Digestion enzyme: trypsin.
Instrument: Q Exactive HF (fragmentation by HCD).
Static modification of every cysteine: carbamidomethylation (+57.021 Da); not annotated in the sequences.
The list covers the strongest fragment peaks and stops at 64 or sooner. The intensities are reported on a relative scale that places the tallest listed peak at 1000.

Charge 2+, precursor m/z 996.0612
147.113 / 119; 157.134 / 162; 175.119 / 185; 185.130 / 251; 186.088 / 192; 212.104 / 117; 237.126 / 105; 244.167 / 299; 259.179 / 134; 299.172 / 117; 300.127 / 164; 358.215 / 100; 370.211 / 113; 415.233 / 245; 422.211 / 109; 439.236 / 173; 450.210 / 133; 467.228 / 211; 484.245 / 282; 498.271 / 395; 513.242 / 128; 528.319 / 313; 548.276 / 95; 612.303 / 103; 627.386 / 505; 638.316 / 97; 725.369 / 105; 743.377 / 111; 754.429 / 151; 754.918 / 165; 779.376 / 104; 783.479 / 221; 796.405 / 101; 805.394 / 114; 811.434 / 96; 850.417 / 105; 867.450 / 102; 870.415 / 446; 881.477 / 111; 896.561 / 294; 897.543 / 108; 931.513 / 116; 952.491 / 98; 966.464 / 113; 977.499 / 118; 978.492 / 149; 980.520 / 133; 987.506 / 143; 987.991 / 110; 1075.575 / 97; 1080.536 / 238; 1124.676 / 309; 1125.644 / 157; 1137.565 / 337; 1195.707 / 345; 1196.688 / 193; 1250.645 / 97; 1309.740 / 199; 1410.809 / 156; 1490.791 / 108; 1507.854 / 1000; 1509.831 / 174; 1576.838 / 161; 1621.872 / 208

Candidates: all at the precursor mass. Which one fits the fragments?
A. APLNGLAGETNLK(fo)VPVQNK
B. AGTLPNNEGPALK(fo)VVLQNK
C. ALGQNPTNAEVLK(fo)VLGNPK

ALGQNPTNAEVLK(fo)VLGNPK (C). Compare the matched b and y ions: 1 for A, 1 for B and 20 for C.

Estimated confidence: 90%
Labelled peaks: y1 (147.113); y2 (244.167); y3 (358.215); y4 (415.233); y5 (528.319); y6 (627.386); y7 (783.479); y8 (896.561); y10 (1124.676); y11 (1195.707); y12 (1309.740); y13 (1410.809); y14 (1507.854); y14²⁺ (754.429); y15 (1621.872); y15²⁺ (811.434); b2 (185.130); b4 (370.211); b5 (484.245); b8 (796.405); b9 (867.450); b5-NH3 (467.228); b8-NH3 (779.376); b9-NH3 (850.417); a2 (157.134); GQ internal (186.088); NP internal (212.104); LGQ internal (299.172); PTNAEV internal (612.303)